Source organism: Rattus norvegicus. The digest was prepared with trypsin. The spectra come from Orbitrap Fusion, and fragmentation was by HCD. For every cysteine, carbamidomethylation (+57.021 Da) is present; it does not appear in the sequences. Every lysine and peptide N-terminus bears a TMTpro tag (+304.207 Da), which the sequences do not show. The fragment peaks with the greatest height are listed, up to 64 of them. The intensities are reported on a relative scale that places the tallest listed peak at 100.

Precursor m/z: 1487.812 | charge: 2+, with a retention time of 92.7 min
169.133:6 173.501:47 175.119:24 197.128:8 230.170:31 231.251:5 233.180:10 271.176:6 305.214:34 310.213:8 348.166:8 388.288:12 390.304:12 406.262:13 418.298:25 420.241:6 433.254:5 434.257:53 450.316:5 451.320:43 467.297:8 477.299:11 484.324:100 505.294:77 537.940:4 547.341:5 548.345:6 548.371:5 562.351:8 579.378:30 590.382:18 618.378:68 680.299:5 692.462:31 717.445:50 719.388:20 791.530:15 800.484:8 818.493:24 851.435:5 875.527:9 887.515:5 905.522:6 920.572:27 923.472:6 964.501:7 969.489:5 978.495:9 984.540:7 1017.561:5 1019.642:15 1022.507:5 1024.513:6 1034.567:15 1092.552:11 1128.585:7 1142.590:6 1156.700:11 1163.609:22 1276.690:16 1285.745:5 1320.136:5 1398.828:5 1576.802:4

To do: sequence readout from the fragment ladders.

A precursor at m/z 1487.812 with charge 2+ means a neutral mass of 2973.609 Da.

y series read C-terminus first; origin at water plus a proton (19.018):
y1 451.320: +432.302 = K(+304.21)
y2 579.378: +128.058 = Q
y3 692.462: +113.084 = L/I
y4 791.530: +99.068 = V
y5 920.572: +129.042 = E
y6 1019.642: +99.070 = V
y7 1156.700: +137.058 = H
y8 1285.745: +129.045 = E
y9 1398.828: +113.083 = L/I
Taking the last y ion from MH+ leaves 1575.79 = a stretch of undetermined residues

b series read N-terminus first; origin at a proton (1.007):
b1 434.257: +433.250 = E with the terminal +304.21
b2 505.294: +71.037 = A
b3 618.378: +113.084 = L/I
b4 717.445: +99.067 = V
b5 818.493: +101.048 = T
b6 905.522: +87.029 = S
b7 1034.567: +129.045 = E
b8 1163.609: +129.042 = E
b9 1276.690: +113.081 = L/I
b(n) 1576.802: +300.112 = maybe H + Y, or N + W; order not shown

The steps fix EALVTSEEL(300.112 Da)LEHVEVLQK, where a mass stands for residues that they leave open. Each L may be isoleucine.

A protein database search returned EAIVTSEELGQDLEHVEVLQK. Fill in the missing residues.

GQD weighs 300.107, for the gap of 300.112.
Its calculated mass is 2973.616 Da, and the precursor gives 2973.609.

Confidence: firm, 99%
Explained peaks:
305.214	whole tag
406.262	a1
434.257	b1
451.320	y1
477.299	a2
505.294	b2
562.351	y2-NH3
579.378	y2
590.382	a3
618.378	b3
692.462	y3
717.445	b4
791.530	y4
800.484	b5-H2O
818.493	b5
887.515	b6-H2O
905.522	b6
920.572	y5
969.489	b15-H2O²⁺
978.495	b15²⁺
1019.642	y6
1034.567	b7
1092.552	b17²⁺
1156.700	y7
1163.609	b8
1276.690	b9
1285.745	y8
1398.828	y9
1576.802	b12